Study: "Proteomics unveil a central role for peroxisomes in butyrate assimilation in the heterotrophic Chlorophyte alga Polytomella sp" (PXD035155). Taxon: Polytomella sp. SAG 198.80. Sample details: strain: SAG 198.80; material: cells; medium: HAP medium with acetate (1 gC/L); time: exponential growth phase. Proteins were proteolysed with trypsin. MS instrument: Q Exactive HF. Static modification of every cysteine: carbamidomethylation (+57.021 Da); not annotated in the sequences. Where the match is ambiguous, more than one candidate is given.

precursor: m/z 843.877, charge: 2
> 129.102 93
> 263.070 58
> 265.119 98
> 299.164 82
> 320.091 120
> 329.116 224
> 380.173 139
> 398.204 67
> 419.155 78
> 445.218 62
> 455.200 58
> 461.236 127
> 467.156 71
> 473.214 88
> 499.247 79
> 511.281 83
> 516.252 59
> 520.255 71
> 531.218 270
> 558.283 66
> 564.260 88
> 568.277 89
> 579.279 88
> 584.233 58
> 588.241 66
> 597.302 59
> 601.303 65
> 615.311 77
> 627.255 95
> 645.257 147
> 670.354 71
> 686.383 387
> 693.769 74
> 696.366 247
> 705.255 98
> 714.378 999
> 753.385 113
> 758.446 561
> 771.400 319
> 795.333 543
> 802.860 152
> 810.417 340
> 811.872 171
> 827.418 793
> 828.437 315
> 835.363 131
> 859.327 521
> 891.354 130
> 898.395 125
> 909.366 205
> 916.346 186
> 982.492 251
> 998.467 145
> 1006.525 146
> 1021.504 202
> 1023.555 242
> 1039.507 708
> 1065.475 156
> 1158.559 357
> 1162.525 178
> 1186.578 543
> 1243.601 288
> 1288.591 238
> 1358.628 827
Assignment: KSTSGPGVGGPGGFGDM(+15.99)Y
Probability: 99%
Theoretical neutral mass: 1685.7355 Da; Protein match: Uncharacterized protein (PPAR00522_LOCUS16355, A0A7S0YJP8); Position in protein: 165-182; Residues whose order the peaks leave open: K1-G5, P11-G12, M17-Y18
Interpreted peaks: {"int. DM(+15.99)": 263.070, "y2-CH4SO": 265.119, "int. GDM(+15.99)": 320.091, "y2": 329.116, "b5": 461.236, "int. FGDM(+15.99)": 467.156, "b13²⁺": 520.255, "int. PGGFGD": 531.218, "b6": 558.283, "y5-CH4SO": 584.233, "b7-H2O": 597.302, "b7": 615.311, "a8": 686.383, "b8-H2O": 696.366, "y6": 705.255, "b8": 714.378, "b9-H2O": 753.385, "b9": 771.400, "y8-CH4SO": 795.333, "b10-H2O": 810.417, "precursor-CH4SO²⁺": 811.872, "precursor-NH3²⁺": 835.363, "y8": 859.327, "y10-CH4SO": 909.366, "y9": 916.346, "b12": 982.492, "b13-H2O": 1021.504, "b13": 1039.507, "b14": 1186.578, "b15": 1243.601, "b16": 1358.628}